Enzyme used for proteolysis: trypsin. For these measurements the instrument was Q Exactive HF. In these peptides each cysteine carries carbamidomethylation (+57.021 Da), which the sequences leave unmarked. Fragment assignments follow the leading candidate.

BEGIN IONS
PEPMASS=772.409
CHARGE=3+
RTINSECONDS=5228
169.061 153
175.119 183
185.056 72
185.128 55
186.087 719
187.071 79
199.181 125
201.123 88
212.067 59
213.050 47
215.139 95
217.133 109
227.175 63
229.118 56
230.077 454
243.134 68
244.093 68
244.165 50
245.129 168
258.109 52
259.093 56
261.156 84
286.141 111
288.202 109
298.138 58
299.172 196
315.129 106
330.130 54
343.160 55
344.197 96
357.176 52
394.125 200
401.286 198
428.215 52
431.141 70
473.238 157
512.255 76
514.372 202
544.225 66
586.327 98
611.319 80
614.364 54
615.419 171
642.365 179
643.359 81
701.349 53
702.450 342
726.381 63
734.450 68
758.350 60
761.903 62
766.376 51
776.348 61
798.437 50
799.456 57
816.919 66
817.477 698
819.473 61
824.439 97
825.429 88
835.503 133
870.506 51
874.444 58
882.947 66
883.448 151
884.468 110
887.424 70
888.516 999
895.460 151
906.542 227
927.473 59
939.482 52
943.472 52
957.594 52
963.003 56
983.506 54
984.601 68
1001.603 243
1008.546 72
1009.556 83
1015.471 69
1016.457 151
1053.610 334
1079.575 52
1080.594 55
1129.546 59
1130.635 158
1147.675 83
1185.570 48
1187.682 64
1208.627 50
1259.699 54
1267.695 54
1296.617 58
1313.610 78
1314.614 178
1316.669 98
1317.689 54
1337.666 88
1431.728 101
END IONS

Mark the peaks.
b2-17 (169.061), y1 (175.119), internal-IA (185.128), b2 (186.087), internal-GE (187.071), internal-II-28 (199.181), internal-VE-28 (201.123), internal-TI (215.139), internal-PF-28 (217.133), internal-II (227.175), internal-VE (229.118), internal-EL (243.134), internal-PF (245.129), internal-EE (259.093), internal-LN[Deamidated]G (286.141), y2 (288.202), b3 (299.172), internal-PFV (344.197), y3 (401.286), internal-N[Deamidated]GEE (431.141), internal-PFVE (473.238), y4 (514.372), internal-PFVEL (586.327), a6 (614.364), y5 (615.419), b6 (642.365), internal-PFVELN[Deamidated] (701.349), y6 (702.450), y7-18 (799.456), y7 (817.477), y8-18 (870.506), y8 (888.516), y9 (1001.603), y10 (1130.635), b11 (1185.570), y11 (1259.699), b12-18 (1296.617), b12 (1314.614), y13 (1431.728)

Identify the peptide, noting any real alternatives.
GQLPFVELN[Deamidated]GEEIADSTIILR
Probability correct: 0.85
Could also be: anything else (0.15)

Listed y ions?
y1, y2, y3, y4, y5, y6, y7, y8, y9, y10, y11 and y13.

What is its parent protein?
Failed axon connections (A0A7M7HDJ2), residues 156 to 176; it is shared, with other genes numbering 1.

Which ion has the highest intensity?
The peak at m/z 888.516 belongs to y8, i.e. the last 8 residues (ADSTIILR), charge 1+.

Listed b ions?
b2, b3, b6, b11 and b12.